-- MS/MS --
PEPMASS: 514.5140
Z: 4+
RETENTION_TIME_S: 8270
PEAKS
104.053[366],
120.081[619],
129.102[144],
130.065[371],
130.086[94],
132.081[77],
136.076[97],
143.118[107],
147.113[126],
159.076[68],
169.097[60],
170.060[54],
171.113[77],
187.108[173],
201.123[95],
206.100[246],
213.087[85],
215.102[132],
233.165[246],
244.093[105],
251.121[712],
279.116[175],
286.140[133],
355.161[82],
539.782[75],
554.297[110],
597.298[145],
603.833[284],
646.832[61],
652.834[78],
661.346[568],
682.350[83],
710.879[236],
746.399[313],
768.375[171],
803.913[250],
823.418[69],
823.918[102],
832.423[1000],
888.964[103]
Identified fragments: 104.053 -> imm M, 120.081 -> imm F, 129.102 -> y1-18, 130.086 -> y1-17, 143.118 -> LG-28 internal, 147.113 -> y1, 171.113 -> LG internal, 187.108 -> VD-28 internal, 201.123 -> y2-17, 215.102 -> VD internal, 244.093 -> GDA internal, 251.121 -> a2, 279.116 -> b2, 286.140 -> LGD internal, 554.297 -> y9^2, 603.833 -> y10^2, 652.834 -> y11-17^2, 661.346 -> y11^2, 710.879 -> y12^2, 746.399 -> y13^2, 803.913 -> y14^2, 823.418 -> y15-18^2, 823.918 -> y15-18^2 isotope, 832.423 -> y15^2, 888.964 -> y16^2
Assignment: MFLGDAVDVFETRRAEAK
Confidence: 0.99
Modified residues: none; Chemical formula: C90H143N25O28S; Monoisotopic mass: 2054.0255 Da; Protein: Nucleoporin p58/p45 (NUP58, Q9BVL2); Residues: 423-440; Precursor neutral mass: 2054.027 Da; Order not shown by the fragments: M1-F2, F10-A17

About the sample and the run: Sample organism: Homo sapiens. Sample details: method: Q Exactive, LC-MS/MS. Protease: trypsin. Dissociation method: HCD.